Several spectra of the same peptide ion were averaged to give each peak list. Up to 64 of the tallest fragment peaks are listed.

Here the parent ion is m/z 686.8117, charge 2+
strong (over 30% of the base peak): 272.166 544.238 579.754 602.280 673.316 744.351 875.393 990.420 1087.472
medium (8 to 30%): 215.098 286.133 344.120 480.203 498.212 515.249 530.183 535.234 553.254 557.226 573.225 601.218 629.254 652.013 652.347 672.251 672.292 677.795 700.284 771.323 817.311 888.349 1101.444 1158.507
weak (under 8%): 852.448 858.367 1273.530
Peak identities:
215.098 → b2
272.166 → y2
286.133 → b3
344.120 → internal-PDM
480.203 → b5-18
498.212 → b5
515.249 → y5
535.234 → y11-18^2+
544.238 → y11^2+
573.225 → internal-PDMAAS
579.754 → y12^2+
602.280 → y6
629.254 → b6
672.292 → a7
673.316 → y7
677.795 → precursor-18^2+
700.284 → b7
744.351 → y8
771.323 → b8
858.367 → b9
875.393 → y9
990.420 → y10
1087.472 → y11
1101.444 → b12
1158.507 → y12
1273.530 → y13
Assignment: VDAPDMAASGADPR
Probability correct: 99%
PTMs: none
Elemental formula: C55H89N17O22S
Share of listed intensity explained: 85%
Bond coverage: 10 of 13
Residues the ladder does not order: G10-D12, P13-R14

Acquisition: Sample source (organism): Zea mays. The peptide ions were fragmented by CID.